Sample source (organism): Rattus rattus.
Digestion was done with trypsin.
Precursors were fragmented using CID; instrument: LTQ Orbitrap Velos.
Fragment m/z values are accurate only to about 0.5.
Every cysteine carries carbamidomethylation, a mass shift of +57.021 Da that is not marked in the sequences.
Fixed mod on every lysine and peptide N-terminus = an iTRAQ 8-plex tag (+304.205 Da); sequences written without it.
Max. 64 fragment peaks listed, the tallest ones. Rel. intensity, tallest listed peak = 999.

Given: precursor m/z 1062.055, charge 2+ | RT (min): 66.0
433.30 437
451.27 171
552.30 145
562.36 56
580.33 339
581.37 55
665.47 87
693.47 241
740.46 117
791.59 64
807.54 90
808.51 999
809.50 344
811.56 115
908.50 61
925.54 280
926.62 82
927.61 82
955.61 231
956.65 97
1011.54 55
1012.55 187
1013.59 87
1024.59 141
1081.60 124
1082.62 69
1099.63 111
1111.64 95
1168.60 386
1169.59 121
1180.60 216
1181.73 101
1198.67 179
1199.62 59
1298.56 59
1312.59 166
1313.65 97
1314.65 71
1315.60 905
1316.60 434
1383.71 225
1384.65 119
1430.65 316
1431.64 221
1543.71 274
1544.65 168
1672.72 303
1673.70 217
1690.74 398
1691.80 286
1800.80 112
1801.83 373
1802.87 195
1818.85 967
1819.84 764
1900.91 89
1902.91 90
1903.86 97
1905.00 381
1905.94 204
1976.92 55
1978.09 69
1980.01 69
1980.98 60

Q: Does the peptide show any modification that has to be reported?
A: Modifications to report: none.

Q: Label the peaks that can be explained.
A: {"b1": 433.30, "y1": 451.27, "a2": 552.30, "y2 or b2": 580.33, "a3": 665.47, "b3": 693.47, "y3": 740.46, "b4-NH3": 791.59, "b4": 808.51, "b4 iso1": 809.50, "y4": 811.56, "y5-NH3": 908.50, "y5": 925.54, "y5 iso1": 926.62, "b5": 955.61, "b5 iso1": 956.65, "b6": 1012.55, "b6 iso1": 1013.59, "y6": 1024.59, "b7-H2O": 1081.60, "b7": 1099.63, "y7": 1111.64, "y8": 1168.60, "y8 iso1": 1169.59, "b8-H2O": 1180.60, "b8-H2O iso1": 1181.73, "b8": 1198.67, "b8 iso1": 1199.62, "y9-NH3": 1298.56, "b9": 1312.59, "b9 iso1": 1313.65, "y9": 1315.60, "y9 iso1": 1316.60, "b10": 1383.71, "b10 iso1": 1384.65, "y10": 1430.65, "y10 iso1": 1431.64, "y11 or b11": 1543.71, "b12": 1672.72, "b12 iso1": 1673.70, "y12": 1690.74, "y12 iso1": 1691.80}

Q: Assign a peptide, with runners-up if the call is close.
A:
* QFLDFGSVNACEK (very strong, 99%)

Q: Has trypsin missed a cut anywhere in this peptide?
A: None present.